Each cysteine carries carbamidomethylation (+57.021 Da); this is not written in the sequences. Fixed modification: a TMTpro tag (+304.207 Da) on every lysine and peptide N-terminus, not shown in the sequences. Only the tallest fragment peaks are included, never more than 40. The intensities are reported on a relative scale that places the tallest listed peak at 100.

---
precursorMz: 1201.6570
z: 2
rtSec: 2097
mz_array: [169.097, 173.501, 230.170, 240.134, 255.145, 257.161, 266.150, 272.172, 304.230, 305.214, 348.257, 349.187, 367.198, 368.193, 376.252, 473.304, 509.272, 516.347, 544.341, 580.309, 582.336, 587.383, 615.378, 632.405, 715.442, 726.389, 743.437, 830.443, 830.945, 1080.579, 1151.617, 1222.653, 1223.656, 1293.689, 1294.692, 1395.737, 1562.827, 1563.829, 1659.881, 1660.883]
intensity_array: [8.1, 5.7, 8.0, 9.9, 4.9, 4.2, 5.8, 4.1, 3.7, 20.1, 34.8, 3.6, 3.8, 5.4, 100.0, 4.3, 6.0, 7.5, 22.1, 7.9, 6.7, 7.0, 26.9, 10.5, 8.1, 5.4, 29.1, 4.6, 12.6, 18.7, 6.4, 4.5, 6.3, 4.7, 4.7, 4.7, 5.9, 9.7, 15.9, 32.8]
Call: APAAQPPATAAAPSAVGSPAAAPR [confident, 99%]
Mods: only the fixed ones
Chemical formula: C99[13C]7H173N29[15N]2O32
Monoisotopic mass: 2401.3038 Da
Fragment matches: 376.252 is b1, 348.257 is a1, 743.437 is b5, 615.378 is b4, 544.341 is b3, 305.214 is tag ion, 1080.579 is y12, 1659.881 is y19, 240.134 is internal-PAA, 1563.829 is y18+i, 169.097 is internal-PA, 715.442 is a5, 516.347 is a3, 587.383 is a4, 582.336 is y6, 1151.617 is y13, 1223.656 is y14+i, 509.272 is internal-PPATAA, 1562.827 is y18, 266.150 is internal-PPA, 726.389 is y8, 368.193 is internal-PAAQ, 255.145 is y2-NH3, 1294.692 is y15+i, 1293.689 is y15, 830.443 is y19^2, 1222.653 is y14, 473.304 is b2, 272.172 is y2, 367.198 is internal-PPAT

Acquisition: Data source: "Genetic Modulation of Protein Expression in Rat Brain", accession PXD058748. Sample source (organism): Rattus norvegicus. The proteins were cleaved with trypsin. Spectra were acquired by HCD fragmentation; the instrument was Orbitrap Fusion.